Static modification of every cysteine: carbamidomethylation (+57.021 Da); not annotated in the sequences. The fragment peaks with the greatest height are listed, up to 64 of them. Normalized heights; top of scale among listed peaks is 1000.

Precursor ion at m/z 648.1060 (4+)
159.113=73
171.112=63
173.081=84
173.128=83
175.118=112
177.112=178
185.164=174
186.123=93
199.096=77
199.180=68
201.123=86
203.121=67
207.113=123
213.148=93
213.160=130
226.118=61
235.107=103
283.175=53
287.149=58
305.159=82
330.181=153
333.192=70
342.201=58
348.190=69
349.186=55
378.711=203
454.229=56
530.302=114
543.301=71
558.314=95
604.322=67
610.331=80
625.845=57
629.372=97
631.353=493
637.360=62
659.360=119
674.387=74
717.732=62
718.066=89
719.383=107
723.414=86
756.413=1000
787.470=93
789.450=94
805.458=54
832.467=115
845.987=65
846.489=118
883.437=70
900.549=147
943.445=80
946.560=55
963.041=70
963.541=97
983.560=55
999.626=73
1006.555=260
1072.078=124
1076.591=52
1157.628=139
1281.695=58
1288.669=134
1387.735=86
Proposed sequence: FSIVMSSFLLRPLNEVPTVFHR
Probability: 0.99
Chemical formula: C121H189N31O30S
Calculated monoisotopic mass: 2588.3937 Da
Mass error: +0.4 ppm
Backbone bonds with an ion: 12 of 21
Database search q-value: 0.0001
Neutral mass: 2588.395 Da
Fragment ions:
m/z 175.12: y1 +R
m/z 558.31: y4 +VFH
m/z 659.36: y5 +T
m/z 330.18: y5²⁺
m/z 756.41: y6 +P
m/z 378.71: y6²⁺
m/z 789.45: y13²⁺
m/z 845.99: y14²⁺ +L
m/z 963.04: y16²⁺ +SF
m/z 1006.56: y17²⁺ +S
m/z 1072.08: y18²⁺ +M
m/z 235.11: b2 +FS
m/z 348.19: b3 +I
m/z 1281.70: b11
m/z 207.11: a2
m/z 454.23: int(PLNE)
m/z 846.49: y14²⁺ isotope
m/z 963.54: y16²⁺ isotope

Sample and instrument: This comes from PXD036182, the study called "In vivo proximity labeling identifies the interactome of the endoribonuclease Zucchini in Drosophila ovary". The sample was taken from Drosophila melanogaster. Sample conditions: material: ovary; genotype: transgenic Zucchini-TurboID; treatment: bait: Zucchini-TurboID; extract: streptavidin-enriched biotinylated peptides. Protease: trypsin. Peptides were fragmented with HCD and the spectra were recorded on Orbitrap Eclipse.